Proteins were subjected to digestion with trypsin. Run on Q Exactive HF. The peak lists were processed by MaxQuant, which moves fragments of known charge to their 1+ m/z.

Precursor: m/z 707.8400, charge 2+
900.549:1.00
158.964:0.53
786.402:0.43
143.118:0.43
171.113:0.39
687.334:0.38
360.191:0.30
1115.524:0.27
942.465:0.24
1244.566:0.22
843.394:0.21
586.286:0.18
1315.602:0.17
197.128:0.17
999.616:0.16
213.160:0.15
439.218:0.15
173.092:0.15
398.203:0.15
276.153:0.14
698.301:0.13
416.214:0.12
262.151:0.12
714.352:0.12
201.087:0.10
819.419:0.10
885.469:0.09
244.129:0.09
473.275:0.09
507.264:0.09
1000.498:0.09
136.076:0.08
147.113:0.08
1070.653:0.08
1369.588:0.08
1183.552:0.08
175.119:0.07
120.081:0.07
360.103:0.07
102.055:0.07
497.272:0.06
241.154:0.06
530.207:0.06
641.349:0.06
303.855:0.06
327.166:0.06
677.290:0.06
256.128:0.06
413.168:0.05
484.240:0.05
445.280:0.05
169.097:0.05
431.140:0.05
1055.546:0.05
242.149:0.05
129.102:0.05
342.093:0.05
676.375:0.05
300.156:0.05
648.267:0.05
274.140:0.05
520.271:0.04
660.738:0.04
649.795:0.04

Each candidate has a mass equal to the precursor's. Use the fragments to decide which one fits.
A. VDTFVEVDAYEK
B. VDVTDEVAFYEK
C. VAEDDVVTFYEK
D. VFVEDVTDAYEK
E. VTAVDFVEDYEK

It is C, VAEDDVVTFYEK. Matched b and y ions stand at 4 for A, 5 for B, 14 for C, 4 for D and 4 for E.

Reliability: near certain
Fragment matches: 147.113: y1; 276.153: y2; 439.218: y3; 586.286: y4; 687.334: y5; 786.402: y6; 885.469: y7; 1000.498: y8; 1115.524: y9; 1244.566: y10; 1315.602: y11; 171.113: b2; 300.156: b3; 530.207: b5; 129.102: y1-H2O; 649.795: y11-NH3^2+; 143.118: a2; 342.093: internal EDD-H2O; 360.103: internal EDD; 431.140: internal AEDD; 102.055: imm E; 120.081: imm F; 136.076: imm Y